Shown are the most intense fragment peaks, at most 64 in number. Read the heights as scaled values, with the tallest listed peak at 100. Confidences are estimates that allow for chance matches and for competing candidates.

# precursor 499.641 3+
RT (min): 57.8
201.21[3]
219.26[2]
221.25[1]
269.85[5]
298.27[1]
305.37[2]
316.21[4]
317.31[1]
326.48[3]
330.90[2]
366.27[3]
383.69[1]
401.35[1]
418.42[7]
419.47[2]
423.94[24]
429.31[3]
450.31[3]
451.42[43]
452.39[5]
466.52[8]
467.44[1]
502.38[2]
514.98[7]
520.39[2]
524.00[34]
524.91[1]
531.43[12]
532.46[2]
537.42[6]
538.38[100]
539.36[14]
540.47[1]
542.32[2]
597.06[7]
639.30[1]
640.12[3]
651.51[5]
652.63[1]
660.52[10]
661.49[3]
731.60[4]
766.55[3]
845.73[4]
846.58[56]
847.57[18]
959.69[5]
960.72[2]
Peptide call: (itraq8)-LIEADISK(itraq8) [0.99]
Chemical formula: C53[13C]14H117N15[15N]2O20; Bond coverage: 7 of 7; Residues the ladder does not order: none
Fragment matches: 269.85: y2(2+), 326.48: y3(2+), 366.27: b4(2+), 418.42: b1, 423.94: b5(2+), 451.42: y1, 452.39: y1 M+1, 514.98: b7-H2O(2+), 524.00: b7(2+), 531.43: b2, 532.46: b2 M+1, 538.38: y2, 539.36: y2 M+1, 651.51: y3, 652.63: y3 M+1, 660.52: b3, 661.49: b3 M+1, 731.60: b4, 766.55: y4, 846.58: b5, 847.57: b5 M+1, 959.69: b6, 960.72: b6 M+1

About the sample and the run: The specimen is from Rattus rattus. Protein digestion was performed with trypsin. The instrument was LTQ Orbitrap Velos, and the fragmentation method was CID. Fragments were measured at unit resolution, so match them within 0.5 m/z.